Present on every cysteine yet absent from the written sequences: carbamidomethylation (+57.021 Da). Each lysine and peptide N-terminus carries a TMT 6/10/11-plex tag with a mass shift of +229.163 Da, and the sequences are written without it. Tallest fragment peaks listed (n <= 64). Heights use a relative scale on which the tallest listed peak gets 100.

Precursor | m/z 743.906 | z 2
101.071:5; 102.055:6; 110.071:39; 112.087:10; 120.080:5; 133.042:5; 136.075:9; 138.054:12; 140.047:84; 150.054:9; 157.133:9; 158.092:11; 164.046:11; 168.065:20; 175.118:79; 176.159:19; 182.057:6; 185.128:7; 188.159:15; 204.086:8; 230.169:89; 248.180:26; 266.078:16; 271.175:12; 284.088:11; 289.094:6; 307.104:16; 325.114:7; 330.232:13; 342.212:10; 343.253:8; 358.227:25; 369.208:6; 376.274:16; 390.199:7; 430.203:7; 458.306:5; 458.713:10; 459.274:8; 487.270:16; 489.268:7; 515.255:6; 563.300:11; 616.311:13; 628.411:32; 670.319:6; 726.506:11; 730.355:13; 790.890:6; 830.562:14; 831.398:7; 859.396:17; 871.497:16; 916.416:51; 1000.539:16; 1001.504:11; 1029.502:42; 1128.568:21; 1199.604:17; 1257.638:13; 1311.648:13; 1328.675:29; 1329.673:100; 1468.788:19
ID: QEENEGIVALR (confidence 99%)
PTMs: only the fixed ones
Chemical formula: C60[13C]4H108N17[15N]O22
Calculated mass: 1485.7990 Da
Source protein: Cullin-5 (NEMVEDRAFT_v1g244232, A7SC24)
Species: Nematostella vectensis
Marked peaks: 101.071 imm(Q), 102.055 imm(E), 112.087 imm(R-NH3), 158.092 y1-NH3, 175.118 y1, 230.169 cleaved tag, 271.175 y2-NH3, 330.232 a1, 342.212 y3-NH3, 358.227 b1, 458.306 y4, 459.274 a2, 487.270 b2, 616.311 b3, 628.411 y6, 730.355 b4, 831.398 a5, 859.396 b5, 871.497 y8, 916.416 b6, 1000.539 y9, 1001.504 a7, 1029.502 b7, 1128.568 b8, 1199.604 b9

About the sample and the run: The analysed material came from Nematostella vectensis. Sample conditions: material: decellularized mesoglea (extracellular matrix). Peptides were generated by digestion with trypsin. Analysis was carried out on Q Exactive.